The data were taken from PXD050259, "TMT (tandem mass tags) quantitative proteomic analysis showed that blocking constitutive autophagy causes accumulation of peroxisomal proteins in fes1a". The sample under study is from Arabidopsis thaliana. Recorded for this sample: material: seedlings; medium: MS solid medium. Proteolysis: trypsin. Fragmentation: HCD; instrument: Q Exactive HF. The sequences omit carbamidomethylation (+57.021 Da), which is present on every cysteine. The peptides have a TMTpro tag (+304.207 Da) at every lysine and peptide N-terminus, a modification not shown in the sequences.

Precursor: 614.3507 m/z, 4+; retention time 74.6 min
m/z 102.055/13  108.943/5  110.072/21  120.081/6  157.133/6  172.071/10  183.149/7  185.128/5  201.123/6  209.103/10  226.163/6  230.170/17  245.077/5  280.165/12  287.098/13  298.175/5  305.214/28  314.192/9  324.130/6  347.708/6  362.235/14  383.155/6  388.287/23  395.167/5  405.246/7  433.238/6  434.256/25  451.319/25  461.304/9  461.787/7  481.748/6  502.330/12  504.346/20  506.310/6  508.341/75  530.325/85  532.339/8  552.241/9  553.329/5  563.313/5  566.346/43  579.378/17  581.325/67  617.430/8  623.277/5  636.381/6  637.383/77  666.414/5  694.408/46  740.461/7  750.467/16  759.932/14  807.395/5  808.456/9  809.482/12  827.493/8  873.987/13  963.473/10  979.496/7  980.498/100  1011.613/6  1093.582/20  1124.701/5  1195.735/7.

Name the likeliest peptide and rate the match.
1) GPAPLSLALAHADIDEAGK - confident, 99%

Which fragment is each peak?
* 102.06 = immonium E
* 110.07 = immonium H
* 226.16 = y1 2+
* 280.17 = int(PLS-H2O)
* 298.18 = int(PLS)
* 305.21 = intact tag
* 324.13 = int(HAD)
* 362.24 = b1
* 395.17 = int(AHAD)
* 451.32 = y1
* 502.33 = a3
* 508.34 = y2
* 530.33 = b3
* 579.38 = y3
* 740.46 = b5
* 759.93 = b13 2+
* 809.48 = b6-H2O
* 827.49 = b6
* 873.99 = b15 2+
* 1011.61 = b8
* 1124.70 = b9
* 1195.74 = b10

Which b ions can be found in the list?
b1, b3, b5, b6, b8, b9, b10, b13 and b15.

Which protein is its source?
Cytochrome b6-f complex iron-sulfur subunit, chloroplastic (petC, Q9ZR03), residues 191 to 209; number of other genes with the same peptide: 1.